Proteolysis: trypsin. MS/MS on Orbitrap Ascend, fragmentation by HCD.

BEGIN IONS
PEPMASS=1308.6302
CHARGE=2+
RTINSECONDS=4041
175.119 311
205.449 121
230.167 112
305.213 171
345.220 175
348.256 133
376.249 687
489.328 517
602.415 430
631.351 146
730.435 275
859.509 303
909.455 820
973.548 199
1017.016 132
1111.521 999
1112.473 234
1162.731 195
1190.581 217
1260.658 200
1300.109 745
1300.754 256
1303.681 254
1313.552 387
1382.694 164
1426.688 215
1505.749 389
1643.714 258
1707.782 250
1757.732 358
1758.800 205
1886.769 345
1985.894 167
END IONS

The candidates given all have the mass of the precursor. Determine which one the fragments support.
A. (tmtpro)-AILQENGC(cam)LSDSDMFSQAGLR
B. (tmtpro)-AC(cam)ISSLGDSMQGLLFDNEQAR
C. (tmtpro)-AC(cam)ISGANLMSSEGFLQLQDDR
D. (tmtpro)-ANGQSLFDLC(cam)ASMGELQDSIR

A
Counting the matched b and y ions gives 17 for A, 2 for B, 2 for C and 2 for D.

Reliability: 0.99
Assignments: 175.119 is y1, 345.220 is y3, 631.351 is y6, 909.455 is y8, 1111.521 is y10, 1313.552 is y12, 1426.688 is y13, 1643.714 is y15, 1757.732 is y16, 1886.769 is y17, 376.249 is b1, 489.328 is b2, 602.415 is b3, 859.509 is b5, 973.548 is b6, 1303.681 is b9, 1505.749 is b11, 1707.782 is b13, 1985.894 is b15, 348.256 is a1, 1300.109 is prec-17^2, 305.213 is tag ion